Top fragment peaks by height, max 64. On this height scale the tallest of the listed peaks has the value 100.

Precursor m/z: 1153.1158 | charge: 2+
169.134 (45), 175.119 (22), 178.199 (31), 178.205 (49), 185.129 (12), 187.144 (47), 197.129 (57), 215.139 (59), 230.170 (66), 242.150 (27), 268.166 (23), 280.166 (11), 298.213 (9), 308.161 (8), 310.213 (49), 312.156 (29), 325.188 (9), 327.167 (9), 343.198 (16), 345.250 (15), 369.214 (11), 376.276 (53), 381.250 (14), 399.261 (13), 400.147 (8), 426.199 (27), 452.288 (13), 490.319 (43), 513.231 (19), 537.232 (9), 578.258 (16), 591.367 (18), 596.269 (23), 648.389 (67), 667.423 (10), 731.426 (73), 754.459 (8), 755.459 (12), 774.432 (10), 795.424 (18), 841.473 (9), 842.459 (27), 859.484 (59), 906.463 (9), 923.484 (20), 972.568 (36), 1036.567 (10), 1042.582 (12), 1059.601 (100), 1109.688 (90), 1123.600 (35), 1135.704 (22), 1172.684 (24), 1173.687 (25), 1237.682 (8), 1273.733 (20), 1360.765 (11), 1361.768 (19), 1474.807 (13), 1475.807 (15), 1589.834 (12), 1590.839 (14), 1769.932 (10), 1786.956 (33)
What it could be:
1. LTLQPVDNSTISLQM[Oxidation]GTNK[TMT6plex] - 99%
Modifications: oxidation on M15 and a TMT 6/10/11-plex tag on K19
Theoretical neutral mass: 2304.2198 Da
Error: -1.2 ppm
Intensity explained: 62%
Bond coverage: 9 of 18
Protein's organism: Mus musculus
Order taken from the database: L1-T2, L3-I11
Peak annotations: 187.14 = a2+, 197.13 = b2-H2O+, 215.14 = b2+, 230.17 = cleaved tag, 310.21 = b3-H2O+, 312.16 = int(PVD), 325.19 = int(QPV), 343.20 = int(TLQ), 376.28 = y1+, 426.20 = int(PVDN), 490.32 = y2+, 513.23 = int(PVDNS), 591.37 = y3+, 648.39 = y4+, 731.43 = y5-CH4SO+, 795.42 = y5+, 859.48 = y6-CH4SO+, 906.46 = y6-NH3+, 923.48 = y6+, 972.57 = y7-CH4SO+, 1036.57 = y7+, 1059.60 = y8-CH4SO+, 1123.60 = y8+, 1172.68 = y9-CH4SO+, 1173.69 = y9-CH4SO+ 13C, 1273.73 = y10-CH4SO+, 1360.77 = y11-CH4SO+, 1474.81 = y12-CH4SO+, 1475.81 = y12-CH4SO+ 13C, 1589.83 = y13-CH4SO+, 1590.84 = y13-CH4SO+ 13C

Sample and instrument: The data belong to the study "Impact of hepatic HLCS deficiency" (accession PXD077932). Material from Mus musculus was analysed. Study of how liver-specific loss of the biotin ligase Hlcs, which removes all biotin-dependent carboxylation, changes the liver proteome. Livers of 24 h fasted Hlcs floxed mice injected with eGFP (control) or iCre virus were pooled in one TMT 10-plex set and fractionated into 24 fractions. Recorded for this sample: run type: fraction series; material: liver; genotype: Hlcs floxed; time: 24 h fasted; tmt mix: eGFP-injected control and iCre-injected Hlcs liver knockout; fraction: 13. Digested with trypsin. Instrument used: Orbitrap Fusion Lumos. Fragmentation used: HCD.